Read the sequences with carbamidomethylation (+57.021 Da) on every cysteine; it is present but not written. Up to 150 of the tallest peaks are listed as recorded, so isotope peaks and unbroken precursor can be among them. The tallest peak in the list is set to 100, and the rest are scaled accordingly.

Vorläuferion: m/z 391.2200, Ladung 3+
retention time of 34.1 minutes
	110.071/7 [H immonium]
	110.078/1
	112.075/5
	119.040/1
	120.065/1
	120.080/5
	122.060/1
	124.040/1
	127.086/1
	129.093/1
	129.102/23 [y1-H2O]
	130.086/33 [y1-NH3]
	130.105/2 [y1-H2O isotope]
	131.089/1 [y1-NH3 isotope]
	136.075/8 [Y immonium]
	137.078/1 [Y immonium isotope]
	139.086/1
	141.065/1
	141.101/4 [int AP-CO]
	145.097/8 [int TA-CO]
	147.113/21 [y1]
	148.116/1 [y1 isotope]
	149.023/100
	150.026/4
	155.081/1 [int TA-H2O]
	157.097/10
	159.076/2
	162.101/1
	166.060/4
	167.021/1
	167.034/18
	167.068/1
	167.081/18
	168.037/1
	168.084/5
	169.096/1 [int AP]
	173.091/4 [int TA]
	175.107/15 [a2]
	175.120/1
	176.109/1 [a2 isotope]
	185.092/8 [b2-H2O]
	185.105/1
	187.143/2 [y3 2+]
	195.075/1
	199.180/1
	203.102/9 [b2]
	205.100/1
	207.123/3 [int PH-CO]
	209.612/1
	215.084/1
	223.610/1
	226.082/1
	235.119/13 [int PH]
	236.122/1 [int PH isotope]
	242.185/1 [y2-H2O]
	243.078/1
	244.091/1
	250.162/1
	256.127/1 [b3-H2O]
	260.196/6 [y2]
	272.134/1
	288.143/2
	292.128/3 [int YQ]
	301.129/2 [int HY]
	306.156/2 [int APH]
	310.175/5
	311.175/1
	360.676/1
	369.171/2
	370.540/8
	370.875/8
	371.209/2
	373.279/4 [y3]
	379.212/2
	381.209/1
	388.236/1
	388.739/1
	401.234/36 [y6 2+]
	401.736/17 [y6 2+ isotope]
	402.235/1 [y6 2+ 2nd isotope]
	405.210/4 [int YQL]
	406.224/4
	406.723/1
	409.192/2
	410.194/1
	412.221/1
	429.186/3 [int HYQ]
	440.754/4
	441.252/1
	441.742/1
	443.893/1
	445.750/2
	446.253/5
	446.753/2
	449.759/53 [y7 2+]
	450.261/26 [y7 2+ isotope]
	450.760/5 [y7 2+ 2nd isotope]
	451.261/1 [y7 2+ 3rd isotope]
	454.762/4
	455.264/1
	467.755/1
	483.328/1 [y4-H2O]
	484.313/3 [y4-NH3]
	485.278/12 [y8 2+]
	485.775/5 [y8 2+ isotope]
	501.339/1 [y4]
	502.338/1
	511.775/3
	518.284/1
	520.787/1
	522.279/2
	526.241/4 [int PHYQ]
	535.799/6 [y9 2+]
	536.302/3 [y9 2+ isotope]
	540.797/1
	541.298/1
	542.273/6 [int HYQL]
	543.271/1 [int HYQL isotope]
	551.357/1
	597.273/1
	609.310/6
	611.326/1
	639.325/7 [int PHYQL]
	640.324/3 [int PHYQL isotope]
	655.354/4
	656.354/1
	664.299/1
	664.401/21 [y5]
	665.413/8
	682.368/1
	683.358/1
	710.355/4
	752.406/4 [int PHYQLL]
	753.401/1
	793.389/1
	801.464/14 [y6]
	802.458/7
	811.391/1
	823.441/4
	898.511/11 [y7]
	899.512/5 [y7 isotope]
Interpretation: TTAPHYQLLK
Estimated confidence: 99%
Monoisotopic mass: 1170.6397 Da
Mass error: -1.3 ppm
Matched intensity: 59%
Organism: Homo sapiens
Neutral mass: 1170.638 Da
Order taken from the database: none

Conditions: Species of origin: Homo sapiens. Fragmentation was done with HCD.